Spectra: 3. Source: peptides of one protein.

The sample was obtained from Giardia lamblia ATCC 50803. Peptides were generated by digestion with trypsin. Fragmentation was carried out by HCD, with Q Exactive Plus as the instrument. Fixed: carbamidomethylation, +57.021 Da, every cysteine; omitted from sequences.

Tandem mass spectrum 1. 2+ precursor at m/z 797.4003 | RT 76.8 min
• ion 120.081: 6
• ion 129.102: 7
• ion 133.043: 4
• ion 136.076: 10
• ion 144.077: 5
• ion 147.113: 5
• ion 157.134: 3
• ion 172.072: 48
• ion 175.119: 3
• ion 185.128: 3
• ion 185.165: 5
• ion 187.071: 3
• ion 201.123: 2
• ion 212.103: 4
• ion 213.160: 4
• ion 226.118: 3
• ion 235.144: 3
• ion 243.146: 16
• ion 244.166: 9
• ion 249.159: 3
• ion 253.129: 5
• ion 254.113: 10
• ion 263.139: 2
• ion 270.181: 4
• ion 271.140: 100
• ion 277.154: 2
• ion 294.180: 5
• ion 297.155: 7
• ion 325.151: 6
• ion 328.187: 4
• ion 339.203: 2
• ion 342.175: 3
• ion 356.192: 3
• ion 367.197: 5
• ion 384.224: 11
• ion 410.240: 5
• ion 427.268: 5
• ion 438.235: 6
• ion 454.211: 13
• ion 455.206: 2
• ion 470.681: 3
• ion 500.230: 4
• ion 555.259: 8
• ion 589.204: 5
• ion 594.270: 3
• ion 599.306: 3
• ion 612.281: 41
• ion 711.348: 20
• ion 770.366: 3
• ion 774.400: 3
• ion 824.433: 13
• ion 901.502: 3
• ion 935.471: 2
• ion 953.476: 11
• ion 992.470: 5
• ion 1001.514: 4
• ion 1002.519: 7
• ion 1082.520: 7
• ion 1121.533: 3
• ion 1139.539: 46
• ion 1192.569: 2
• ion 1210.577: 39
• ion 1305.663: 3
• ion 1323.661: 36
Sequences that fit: {"NGVLAGEELVGTCFK": "99%"}
Labelled peaks: Imm-F (120.081), y1-H2O (129.102), Imm-C(cam) (133.043), a2 (144.077), y1 (147.113), internal LA-CO (157.134), b2 (172.072), internal LA (185.128), internal VL-CO (185.165), internal GE (187.071), internal VL (213.160), a3 (243.146), b3-H2O (253.129), b3-NH3 (254.113), internal GVL (270.181), b3 (271.140), y2-NH3 (277.154), y2 (294.180), b4-NH3 (367.197), b4 (384.224), b5-NH3 (438.235), y3 (454.211), y4 (555.259), y5-H2O (594.270), y5 (612.281), y6 (711.348), b8 (770.366), y7 (824.433), y8-H2O (935.471), y8 (953.476), y9 (1082.520), y10-H2O (1121.533), y10 (1139.539), y11-H2O (1192.569), y11 (1210.577), y12 (1323.661)

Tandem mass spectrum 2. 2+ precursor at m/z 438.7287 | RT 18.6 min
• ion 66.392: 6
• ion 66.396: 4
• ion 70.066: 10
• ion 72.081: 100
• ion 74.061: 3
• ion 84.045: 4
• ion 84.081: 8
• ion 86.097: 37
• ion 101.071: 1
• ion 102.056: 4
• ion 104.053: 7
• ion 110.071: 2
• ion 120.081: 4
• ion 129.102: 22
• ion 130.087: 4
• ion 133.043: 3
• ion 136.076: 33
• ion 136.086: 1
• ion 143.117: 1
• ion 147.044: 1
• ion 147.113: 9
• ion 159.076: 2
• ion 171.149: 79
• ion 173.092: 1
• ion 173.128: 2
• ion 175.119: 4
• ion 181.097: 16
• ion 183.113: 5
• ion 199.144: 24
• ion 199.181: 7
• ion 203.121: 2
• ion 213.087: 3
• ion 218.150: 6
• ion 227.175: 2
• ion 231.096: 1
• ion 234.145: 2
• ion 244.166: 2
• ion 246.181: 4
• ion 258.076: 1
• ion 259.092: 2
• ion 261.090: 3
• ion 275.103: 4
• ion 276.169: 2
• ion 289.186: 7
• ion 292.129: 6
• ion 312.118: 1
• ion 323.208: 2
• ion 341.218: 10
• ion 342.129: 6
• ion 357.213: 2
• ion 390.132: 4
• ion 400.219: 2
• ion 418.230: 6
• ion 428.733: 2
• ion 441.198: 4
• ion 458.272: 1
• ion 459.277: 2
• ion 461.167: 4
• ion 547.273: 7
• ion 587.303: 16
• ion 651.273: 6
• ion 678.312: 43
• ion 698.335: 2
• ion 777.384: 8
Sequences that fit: {"VVMEEAAK": "99%"}
Labelled peaks: Imm-V (72.081), Imm-E-H2O (84.045), Imm-K-NH3 (84.081), Imm-E (102.056), Imm-M (104.053), y1-H2O (129.102), y1-NH3 (130.087), y1 (147.113), a2 (171.149), b2 (199.144), y2 (218.150), internal EE-CO (231.096), internal EE (259.092), internal ME (261.090), y3 (289.186), internal MEE (390.132), y4-H2O (400.219), y4 (418.230), internal MEEA (461.167), y5 (547.273), y6 (678.312), y7 (777.384)

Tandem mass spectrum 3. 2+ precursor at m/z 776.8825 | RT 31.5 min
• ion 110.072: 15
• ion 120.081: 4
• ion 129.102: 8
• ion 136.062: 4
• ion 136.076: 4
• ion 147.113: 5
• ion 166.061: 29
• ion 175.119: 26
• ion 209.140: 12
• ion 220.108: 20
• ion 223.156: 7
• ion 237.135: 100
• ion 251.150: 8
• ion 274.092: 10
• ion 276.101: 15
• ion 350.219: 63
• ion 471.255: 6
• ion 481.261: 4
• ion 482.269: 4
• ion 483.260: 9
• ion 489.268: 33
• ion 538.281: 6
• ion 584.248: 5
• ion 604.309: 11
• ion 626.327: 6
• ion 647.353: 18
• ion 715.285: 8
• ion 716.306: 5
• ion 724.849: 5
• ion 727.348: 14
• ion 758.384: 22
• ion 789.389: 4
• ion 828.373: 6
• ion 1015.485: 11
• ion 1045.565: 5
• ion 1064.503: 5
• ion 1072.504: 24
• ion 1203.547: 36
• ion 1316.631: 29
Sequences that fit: {"VHIMGPEYHPGTSK": "99%"}
Labelled peaks: Imm-H (110.072), y1-H2O (129.102), Imm-Y (136.076), y1 (147.113), a2 (209.140), internal HI-CO (223.156), b2 (237.135), internal HI (251.150), b3 (350.219), y5-H2O (471.255), b4 (481.261), y5 (489.268), b5 (538.281), y6 (626.327), y13²⁺ (727.348), y7 (789.389), y9 (1015.485), b9 (1064.503), y10 (1072.504), y11 (1203.547), y12 (1316.631)

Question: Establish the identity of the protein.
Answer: Elongation factor 2 (GL50803_0017570, A8BU59, Giardia intestinalis).

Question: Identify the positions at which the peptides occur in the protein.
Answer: VVMEEAAK (87-94), VHIMGPEYHPGTSK (459-472), NGVLAGEELVGTCFK (729-743).

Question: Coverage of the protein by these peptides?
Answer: The sequence coverage is 37 of 898 residues, equal to 4%.